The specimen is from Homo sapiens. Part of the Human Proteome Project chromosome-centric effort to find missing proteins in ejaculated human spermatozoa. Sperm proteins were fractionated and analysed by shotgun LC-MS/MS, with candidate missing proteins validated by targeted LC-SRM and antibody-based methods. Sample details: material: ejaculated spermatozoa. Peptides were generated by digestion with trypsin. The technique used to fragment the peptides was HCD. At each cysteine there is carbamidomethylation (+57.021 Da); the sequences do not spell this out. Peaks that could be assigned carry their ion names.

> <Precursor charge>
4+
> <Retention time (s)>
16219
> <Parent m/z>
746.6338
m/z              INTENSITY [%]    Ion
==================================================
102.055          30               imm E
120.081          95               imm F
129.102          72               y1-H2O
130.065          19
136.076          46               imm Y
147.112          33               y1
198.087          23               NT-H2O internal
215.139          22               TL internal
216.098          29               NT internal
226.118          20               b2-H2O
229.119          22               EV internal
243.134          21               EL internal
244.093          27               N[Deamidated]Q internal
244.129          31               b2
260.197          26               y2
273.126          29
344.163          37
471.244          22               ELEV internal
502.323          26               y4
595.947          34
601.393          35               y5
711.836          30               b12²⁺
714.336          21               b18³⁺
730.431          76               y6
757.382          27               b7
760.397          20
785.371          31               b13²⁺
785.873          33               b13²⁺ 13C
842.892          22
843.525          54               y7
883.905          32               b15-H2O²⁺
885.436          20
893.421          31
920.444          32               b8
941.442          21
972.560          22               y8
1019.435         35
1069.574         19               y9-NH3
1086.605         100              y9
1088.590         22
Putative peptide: KN[Deamidated]QNASLYKDCVFNTLNELEVELLK
ID confidence: weak
Other possibilities: KNQN[Deamidated]ASLYKDCVFNTLNELEVELLK [very weak]; KNQ[Deamidated]NASLYKDCVFNTLNELEVELLK [very weak]
Organism: Homo sapiens